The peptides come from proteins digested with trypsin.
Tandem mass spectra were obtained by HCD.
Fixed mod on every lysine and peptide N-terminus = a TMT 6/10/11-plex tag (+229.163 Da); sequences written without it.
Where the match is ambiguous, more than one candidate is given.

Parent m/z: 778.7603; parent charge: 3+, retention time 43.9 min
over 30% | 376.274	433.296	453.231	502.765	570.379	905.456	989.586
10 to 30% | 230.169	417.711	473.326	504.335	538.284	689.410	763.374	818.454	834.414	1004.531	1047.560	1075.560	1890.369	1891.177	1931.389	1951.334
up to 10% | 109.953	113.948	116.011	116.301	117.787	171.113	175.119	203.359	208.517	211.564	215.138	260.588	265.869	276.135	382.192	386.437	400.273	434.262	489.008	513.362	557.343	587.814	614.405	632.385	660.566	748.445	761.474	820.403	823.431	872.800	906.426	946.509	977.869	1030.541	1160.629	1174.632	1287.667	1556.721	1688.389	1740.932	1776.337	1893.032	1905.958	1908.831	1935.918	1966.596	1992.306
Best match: EDFAAAAVAVLTQEGQAGK, probability 90%
Theoretical neutral mass: 2333.2633 Da
Matched intensity: 35%
Backbone bonds with an ion: 14 of 18
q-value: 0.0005
Precursor neutral mass: 2333.259 Da
Residues the ladder does not order: E1-A5
Explained peaks: 230.169: intact tag, 376.274: y1, 433.296: y2, 504.335: y3, 632.385: y4, 689.410: y5, 763.374: b5, 818.454: y6, 834.414: b6, 905.456: b7, 946.509: y7, 1004.531: b8, 1030.541: y8-NH3, 1047.560: y8, 1075.560: b9, 1160.629: y9, 1174.632: b10